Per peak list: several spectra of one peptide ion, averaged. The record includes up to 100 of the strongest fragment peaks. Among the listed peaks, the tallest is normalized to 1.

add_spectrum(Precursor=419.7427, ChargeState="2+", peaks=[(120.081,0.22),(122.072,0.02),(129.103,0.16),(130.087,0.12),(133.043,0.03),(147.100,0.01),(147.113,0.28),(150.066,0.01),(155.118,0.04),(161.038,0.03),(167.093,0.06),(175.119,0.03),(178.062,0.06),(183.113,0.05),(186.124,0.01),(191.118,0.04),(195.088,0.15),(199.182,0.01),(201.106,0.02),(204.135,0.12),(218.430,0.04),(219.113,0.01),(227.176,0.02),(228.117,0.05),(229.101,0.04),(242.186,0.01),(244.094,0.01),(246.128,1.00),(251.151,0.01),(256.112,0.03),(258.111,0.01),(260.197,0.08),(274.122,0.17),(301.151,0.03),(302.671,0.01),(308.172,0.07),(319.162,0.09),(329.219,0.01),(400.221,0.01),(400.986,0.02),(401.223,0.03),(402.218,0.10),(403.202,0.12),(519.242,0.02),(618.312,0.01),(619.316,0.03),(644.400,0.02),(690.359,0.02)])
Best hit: GHLIVN[Deamidated]GK - 0.99
Calculated monoisotopic mass: 837.4709 Da; Matched intensity: 32%; Bond coverage: 5 of 7; Protein's organism: Escherichia coli; Order taken from the database: G1-H2, I4-V5
What each peak is:
y1-H2O	129.103
y1-NH3	130.087
y1	147.113
a2	167.093
y2-H2O	186.124
b2	195.088
y4-NH3²⁺	201.106
y2	204.135
y3-H2O	301.151
b3	308.172
y3	319.162
y4-H2O	400.221
y6	644.400

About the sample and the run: Biological source: Escherichia coli. Fragmentation by HCD.